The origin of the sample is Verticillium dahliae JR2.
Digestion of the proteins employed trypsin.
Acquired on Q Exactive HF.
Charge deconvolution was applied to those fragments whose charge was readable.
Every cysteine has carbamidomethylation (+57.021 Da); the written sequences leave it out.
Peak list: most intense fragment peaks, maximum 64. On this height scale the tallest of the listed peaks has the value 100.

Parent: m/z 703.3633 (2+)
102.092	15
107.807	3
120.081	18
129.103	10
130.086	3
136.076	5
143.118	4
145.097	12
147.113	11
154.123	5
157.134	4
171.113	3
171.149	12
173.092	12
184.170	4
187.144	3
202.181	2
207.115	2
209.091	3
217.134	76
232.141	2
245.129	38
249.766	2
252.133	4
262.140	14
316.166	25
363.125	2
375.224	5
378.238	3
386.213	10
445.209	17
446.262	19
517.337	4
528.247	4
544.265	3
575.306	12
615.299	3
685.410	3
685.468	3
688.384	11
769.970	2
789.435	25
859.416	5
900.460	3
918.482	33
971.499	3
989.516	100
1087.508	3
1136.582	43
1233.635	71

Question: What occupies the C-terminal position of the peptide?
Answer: That is lysine (K).

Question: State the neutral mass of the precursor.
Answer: Applying (m/z − 1.00728) × 2 yields 1404.712 Da.

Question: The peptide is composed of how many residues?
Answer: Number of residues: 13.

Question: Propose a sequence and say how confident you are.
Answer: ATPFAETLEALDK - high

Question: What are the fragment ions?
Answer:
120.081: Imm-F
129.103: y1-H2O
130.086: y1-NH3
145.097: a2
147.113: y1
173.092: b2
217.134: int. PF-CO
245.129: int. PF
252.133: b3-H2O
262.140: y2
316.166: int. PFA
375.224: y3
386.213: y7-H2O++
445.209: int. PFAE
446.262: y4
575.306: y5
688.384: y6
789.435: y7
900.460: y8-H2O
918.482: y8
971.499: y9-H2O
989.516: y9
1136.582: y10
1233.635: y11

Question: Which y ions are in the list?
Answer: y1, y2, y3, y4, y5, y6, y7, y8, y9, y10 and y11.

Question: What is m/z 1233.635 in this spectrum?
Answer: Ion: y11. m/z: 1233.635. Corresponds to the last 11 residues (PFAETLEALDK), charge 1+.

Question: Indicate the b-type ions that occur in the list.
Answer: b2.